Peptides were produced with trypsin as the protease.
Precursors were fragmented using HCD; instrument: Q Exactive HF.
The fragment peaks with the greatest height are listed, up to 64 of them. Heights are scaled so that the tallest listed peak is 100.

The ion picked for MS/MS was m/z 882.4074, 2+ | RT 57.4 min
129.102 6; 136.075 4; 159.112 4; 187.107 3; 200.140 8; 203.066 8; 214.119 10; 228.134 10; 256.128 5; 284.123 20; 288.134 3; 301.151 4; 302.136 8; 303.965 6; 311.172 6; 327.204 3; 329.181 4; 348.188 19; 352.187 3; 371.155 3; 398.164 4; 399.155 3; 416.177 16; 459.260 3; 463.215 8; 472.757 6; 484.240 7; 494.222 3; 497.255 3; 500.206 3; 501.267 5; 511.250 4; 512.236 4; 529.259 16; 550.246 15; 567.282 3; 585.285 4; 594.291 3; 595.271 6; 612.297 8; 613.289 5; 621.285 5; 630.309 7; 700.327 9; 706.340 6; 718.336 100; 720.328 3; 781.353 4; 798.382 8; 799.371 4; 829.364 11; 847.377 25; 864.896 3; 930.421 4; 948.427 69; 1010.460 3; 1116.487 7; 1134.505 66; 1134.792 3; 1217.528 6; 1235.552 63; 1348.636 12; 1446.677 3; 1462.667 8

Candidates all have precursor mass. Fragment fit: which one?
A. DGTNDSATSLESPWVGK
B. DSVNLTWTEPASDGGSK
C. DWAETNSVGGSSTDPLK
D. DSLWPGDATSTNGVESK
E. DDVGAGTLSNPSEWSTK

B (DSVNLTWTEPASDGGSK). b and y ions that find a matching peak: 0 for A, 16 for B, 0 for C, 2 for D and 2 for E.

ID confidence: 99%
Fragment ions: 129.102 y1-H2O, 159.112 internal-SV-CO, 187.107 internal-SV, 200.140 internal-NL-CO, 203.066 b2, 214.119 internal-VN, 228.134 internal-NL, 256.128 internal-PAS, 284.123 b3-H2O, 288.134 internal-TW, 301.151 internal-SVN, 302.136 b3, 311.172 internal-NLT-H2O, 327.204 internal-VNL, 329.181 internal-NLT, 348.188 y4, 371.155 internal-PASD, 398.164 b4-H2O, 416.177 b4, 463.215 y5, 501.267 a5, 511.250 b5-H2O, 512.236 b5-NH3, 529.259 b5, 550.246 y6, 612.297 b6-H2O, 621.285 y7, 630.309 b6, 700.327 y8-H2O, 718.336 y8, 798.382 b7-H2O, 829.364 y9-H2O, 847.377 y9, 930.421 y10-H2O, 948.427 y10, 1116.487 y11-H2O, 1134.505 y11, 1235.552 y12, 1348.636 y13, 1462.667 y14